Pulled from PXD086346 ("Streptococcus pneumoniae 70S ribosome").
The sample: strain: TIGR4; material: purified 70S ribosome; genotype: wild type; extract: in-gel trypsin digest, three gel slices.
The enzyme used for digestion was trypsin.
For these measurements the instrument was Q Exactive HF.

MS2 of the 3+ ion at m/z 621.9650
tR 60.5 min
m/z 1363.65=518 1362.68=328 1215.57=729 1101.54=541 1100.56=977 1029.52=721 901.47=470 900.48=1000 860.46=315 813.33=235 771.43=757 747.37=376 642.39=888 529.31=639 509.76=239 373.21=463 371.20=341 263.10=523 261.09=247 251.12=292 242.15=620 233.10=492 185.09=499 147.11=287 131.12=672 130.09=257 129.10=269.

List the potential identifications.
IQEMFDAEEEIRPEK
Estimated confidence: 0.99

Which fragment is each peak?
147.11 -> y1 | 373.21 -> y3 | 529.31 -> y4 | 642.39 -> y5 | 771.43 -> y6 | 900.48 -> y7 | 1029.52 -> y8 | 1100.56 -> y9 | 1215.57 -> y10 | 242.15 -> b2 | 129.10 -> y1-18 | 130.09 -> y1-17 | 263.10 -> FD internal

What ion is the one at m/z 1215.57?
The ion y10 accounts for m/z 1215.57: the last 10 residues (DAEEEIRPEK), charge 1+.